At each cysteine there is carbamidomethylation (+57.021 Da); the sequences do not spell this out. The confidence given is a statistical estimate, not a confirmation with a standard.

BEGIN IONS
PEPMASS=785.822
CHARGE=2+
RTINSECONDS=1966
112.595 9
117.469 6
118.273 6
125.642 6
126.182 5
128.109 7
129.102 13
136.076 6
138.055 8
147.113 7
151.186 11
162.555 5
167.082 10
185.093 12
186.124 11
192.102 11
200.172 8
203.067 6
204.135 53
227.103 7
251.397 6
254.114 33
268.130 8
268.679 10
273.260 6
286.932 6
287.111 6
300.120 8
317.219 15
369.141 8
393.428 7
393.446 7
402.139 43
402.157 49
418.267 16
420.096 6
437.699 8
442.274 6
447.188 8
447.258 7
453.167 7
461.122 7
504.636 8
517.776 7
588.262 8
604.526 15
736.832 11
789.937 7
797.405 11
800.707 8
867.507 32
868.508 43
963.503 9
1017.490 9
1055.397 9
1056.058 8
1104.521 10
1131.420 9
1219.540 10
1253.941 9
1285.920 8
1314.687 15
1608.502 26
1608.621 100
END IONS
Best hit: SPS[Phospho]DSGYSYETIGK
Match confidence: toss-up
Runners-up: S[Phospho]PSDSGYSYETIGK (toss-up)
Localization is not certain.
From protein: Microtubule-associated protein 1B (MAP1B, P46821); Residues: 1915-1928; Precursor neutral mass: 1569.629 Da
Fragment assignments (first sequence): 204.135 -> y2, 254.114 -> b3-98, 418.267 -> y4, 317.219 -> y3, 129.102 -> y1-18, 185.093 -> b2, 736.832 -> parent-98^2+, 797.405 -> y7, 186.124 -> y2-18, 1219.540 -> y11, 167.082 -> b2-18, 1104.521 -> y10, 1017.490 -> y9, 1055.397 -> b10-98, 369.141 -> b4-98, 147.113 -> y1, 136.076 -> imm Y

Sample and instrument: Species sampled: Homo sapiens. Digestion was done with trypsin. Instrument = Q Exactive HF; fragmentation = CID.